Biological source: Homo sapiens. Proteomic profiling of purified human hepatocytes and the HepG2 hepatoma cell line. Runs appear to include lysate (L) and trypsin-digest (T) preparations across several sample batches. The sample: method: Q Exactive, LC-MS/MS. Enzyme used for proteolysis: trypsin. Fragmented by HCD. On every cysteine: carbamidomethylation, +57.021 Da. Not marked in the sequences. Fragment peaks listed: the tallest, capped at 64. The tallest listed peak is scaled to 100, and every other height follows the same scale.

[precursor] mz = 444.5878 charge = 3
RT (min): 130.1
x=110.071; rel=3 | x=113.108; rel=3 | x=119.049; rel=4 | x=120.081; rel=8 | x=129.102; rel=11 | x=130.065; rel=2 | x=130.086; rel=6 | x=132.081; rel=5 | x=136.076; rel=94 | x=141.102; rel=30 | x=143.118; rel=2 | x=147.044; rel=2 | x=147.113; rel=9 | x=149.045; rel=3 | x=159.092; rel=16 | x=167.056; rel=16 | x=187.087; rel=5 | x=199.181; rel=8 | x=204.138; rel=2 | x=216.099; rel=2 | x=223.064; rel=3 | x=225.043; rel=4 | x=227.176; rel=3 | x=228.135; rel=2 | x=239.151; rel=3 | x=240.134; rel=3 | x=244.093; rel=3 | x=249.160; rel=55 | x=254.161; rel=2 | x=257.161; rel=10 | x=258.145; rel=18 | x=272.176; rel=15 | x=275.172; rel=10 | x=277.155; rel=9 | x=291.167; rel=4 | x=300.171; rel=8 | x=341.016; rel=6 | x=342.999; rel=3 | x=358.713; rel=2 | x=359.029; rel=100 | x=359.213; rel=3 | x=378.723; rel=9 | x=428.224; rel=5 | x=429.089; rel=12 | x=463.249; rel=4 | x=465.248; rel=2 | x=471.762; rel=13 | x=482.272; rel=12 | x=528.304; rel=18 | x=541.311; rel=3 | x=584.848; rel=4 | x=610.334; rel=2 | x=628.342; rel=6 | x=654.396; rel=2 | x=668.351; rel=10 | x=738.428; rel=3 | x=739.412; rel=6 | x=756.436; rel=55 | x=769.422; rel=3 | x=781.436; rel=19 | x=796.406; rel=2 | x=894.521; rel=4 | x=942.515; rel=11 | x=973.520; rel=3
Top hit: YIIWPRIDQK (prob. 99%)
Modified residues: none | Elemental formula: C64H98N16O15 | Intensity explained: 60% | Precursor neutral mass: 1330.742 Da
Peak assignments: imm Y at 136.076, y6 at 756.436, a2 at 249.160, y2-NH3 at 258.145, y8++ at 528.304, imm W at 159.092, IW-CO internal at 272.176, y7++ at 471.762, PRID internal at 482.272, y1-H2O at 129.102, y7 at 942.515, y2-H2O at 257.161, y2 at 275.172, y1 at 147.113, y6++ at 378.723, b2 at 277.155, IW internal at 300.171, II-CO internal at 199.181, y6-NH3 at 739.412, y1-NH3 at 130.086, y3-NH3++ at 187.087, y9++ at 584.848, y7-NH3++ at 463.249, y6-H2O at 738.428, DQ internal at 244.093, II internal at 227.176, PRIDQ internal at 610.334, DQ-CO internal at 216.099, PR internal at 254.161